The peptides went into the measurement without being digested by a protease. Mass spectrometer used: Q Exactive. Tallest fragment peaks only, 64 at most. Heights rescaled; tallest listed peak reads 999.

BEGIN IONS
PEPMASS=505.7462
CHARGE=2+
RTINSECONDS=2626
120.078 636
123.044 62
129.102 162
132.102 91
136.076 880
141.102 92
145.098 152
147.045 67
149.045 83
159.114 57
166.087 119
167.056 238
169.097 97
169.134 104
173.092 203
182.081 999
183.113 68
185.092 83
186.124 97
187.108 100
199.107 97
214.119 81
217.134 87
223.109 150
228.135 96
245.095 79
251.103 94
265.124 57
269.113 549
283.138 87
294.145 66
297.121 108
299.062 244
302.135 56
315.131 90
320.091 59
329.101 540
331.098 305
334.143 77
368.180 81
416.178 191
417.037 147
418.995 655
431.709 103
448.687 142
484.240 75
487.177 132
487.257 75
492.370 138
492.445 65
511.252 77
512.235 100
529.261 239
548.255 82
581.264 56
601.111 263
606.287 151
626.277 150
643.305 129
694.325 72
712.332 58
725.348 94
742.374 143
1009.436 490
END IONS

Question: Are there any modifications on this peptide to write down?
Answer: No, none to report.

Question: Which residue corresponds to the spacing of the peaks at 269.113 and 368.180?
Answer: The two peaks differ by 99.067; this matches valine (V), residue mass 99.068.

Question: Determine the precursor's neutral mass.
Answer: The m/z less the proton mass (1.00728), all multiplied by 2, is 1009.478 Da.

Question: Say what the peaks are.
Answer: 136.076 is imm Y; 145.098 is a2; 173.092 is b2; 182.081 is y1; 251.103 is y2-H2O; 269.113 is y2; 297.121 is int. AEN-H2O; 302.135 is b3; 315.131 is int. AEN; 368.180 is y3; 416.178 is b4; 511.252 is b5-H2O; 512.235 is b5-NH3; 529.261 is b5; 626.277 is b6-NH3; 643.305 is b6; 725.348 is b7-NH3; 742.374 is b7

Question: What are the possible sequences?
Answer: {"TAENINVSY": 0.99}

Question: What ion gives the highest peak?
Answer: m/z 182.081 is due to y1, that is, the last residue (Y), charge 1+.